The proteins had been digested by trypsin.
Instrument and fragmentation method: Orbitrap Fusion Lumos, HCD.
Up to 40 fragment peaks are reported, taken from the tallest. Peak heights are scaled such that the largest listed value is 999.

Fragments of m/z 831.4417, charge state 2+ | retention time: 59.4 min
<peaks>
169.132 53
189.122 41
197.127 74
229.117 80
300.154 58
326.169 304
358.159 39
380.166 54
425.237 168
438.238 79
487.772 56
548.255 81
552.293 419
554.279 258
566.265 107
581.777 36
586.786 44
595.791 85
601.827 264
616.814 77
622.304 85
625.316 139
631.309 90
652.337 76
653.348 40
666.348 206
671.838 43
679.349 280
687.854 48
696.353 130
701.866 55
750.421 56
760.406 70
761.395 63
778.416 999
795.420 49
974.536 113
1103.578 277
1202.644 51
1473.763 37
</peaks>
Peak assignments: 189.12 y2 | 380.17 b4 | 566.27 b6 | 679.35 b7 | 778.42 b8 | 438.24 b9(2+) | 974.54 b10 | 487.77 b10(2+) | 1103.58 b11 | 552.29 b11(2+) | 1202.64 b12 | 601.83 b12(2+) | 666.35 b13(2+) | 701.87 b14(2+) | 1473.76 b15 | 548.26 b6-18 | 760.41 b8-18 | 761.40 b8-17 | 750.42 a8 | 169.13 VP-28 internal | 197.13 VP internal | 229.12 VE internal | 300.15 VEA internal | 326.17 PVE internal | 358.16 EVE internal | 425.24 VPVE internal | 554.28 PVEVE internal | 625.32 PVEVEA internal
Likeliest peptide: GNHASVIVPVEVEAAVA, near certain
Mods: none | Monoisotopic mass: 1660.8784 Da | Mass error: -5.8 ppm | Intensity explained: 85% | Cleavages seen: 11 of 16 | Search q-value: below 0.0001 | Precursor neutral mass: 1660.869 Da